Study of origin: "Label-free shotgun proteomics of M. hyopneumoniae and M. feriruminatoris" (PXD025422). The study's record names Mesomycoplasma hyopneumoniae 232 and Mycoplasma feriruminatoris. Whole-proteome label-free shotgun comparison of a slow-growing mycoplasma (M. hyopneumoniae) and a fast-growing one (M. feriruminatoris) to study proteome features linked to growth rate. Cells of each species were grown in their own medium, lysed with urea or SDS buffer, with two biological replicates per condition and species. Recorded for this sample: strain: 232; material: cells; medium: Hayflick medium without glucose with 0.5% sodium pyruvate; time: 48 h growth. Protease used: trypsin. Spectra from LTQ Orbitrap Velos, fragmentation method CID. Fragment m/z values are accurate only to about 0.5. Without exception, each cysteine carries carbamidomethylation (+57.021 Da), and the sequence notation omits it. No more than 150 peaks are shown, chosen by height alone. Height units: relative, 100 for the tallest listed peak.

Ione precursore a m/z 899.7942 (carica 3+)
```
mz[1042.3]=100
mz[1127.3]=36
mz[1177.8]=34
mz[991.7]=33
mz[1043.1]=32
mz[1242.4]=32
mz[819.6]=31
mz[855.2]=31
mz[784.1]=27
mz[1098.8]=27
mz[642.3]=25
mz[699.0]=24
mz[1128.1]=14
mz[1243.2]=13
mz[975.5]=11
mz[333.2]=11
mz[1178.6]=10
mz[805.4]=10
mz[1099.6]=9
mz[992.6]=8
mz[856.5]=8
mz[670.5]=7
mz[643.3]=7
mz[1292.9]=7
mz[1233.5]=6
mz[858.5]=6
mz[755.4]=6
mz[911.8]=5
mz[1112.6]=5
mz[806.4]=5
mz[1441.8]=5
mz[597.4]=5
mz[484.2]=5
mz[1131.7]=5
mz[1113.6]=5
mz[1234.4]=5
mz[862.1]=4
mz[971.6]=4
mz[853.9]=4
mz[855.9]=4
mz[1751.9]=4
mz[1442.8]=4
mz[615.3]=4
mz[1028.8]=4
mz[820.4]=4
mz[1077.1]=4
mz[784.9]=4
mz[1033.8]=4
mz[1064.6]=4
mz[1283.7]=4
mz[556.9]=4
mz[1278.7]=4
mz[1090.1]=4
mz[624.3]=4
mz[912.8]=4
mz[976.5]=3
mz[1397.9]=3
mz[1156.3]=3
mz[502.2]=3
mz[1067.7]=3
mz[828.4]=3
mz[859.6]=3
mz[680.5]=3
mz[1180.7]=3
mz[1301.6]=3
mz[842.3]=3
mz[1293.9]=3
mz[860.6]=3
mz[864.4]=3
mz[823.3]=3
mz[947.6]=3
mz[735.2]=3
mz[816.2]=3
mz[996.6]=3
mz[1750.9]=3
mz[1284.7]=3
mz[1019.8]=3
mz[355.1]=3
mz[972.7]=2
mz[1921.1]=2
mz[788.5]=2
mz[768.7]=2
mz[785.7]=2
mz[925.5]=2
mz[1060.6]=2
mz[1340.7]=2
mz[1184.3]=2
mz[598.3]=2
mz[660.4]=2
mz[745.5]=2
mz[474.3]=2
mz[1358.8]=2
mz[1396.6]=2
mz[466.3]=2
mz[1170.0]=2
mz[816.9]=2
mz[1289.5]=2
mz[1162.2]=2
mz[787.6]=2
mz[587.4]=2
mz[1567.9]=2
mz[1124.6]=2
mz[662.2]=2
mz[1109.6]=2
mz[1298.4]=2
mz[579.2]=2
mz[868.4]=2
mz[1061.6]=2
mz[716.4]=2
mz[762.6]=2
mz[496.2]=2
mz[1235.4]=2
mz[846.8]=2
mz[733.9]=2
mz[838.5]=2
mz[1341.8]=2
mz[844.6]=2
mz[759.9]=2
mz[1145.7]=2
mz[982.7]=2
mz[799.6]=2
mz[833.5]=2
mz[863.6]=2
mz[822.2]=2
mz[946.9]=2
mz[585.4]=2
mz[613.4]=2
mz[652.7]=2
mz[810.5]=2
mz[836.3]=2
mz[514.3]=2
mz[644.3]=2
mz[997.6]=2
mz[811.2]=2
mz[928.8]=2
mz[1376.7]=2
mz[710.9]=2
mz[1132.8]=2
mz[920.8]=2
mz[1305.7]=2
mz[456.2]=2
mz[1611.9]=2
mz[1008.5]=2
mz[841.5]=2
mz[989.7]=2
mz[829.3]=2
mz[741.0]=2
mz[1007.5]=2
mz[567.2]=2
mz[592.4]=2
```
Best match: ITETGITCLAAGIGNIHGIYPPDWK (50%); or LTETGITCLAAGIGNIHGIYPPDWK (50%)
I/L variants: identical fragment masses.
Measured neutral mass: 2696.361 Da
Peak identities (first sequence): 1042.3 is y19++; 1127.3 is y21++; 1177.8 is y22++; 991.7 is y18++; 1242.4 is y23++; 819.6 is y15++; 855.2 is y16++; 784.1 is y14++; 1098.8 is y20++; 642.3 is y5+; 699.0 is y12++; 975.5 is y8+; 333.2 is y2+; 805.4 is y6+; 643.3 is y5+ isotope; 755.4 is y13++; 1112.6 is y9+; 806.4 is y6+ isotope; 597.4 is b6-H2O+; 1131.7 is b11+; 615.3 is b6+; 1077.1 is b21++; 624.3 is y5-H2O+; 976.5 is y8+ isotope; 502.2 is b5+; 1301.6 is b13+; 1060.6 is b10+; 598.3 is b6-H2O+ isotope; 1358.8 is b14+; 1396.6 is y12+; 716.4 is b7+; 1132.8 is b11+ isotope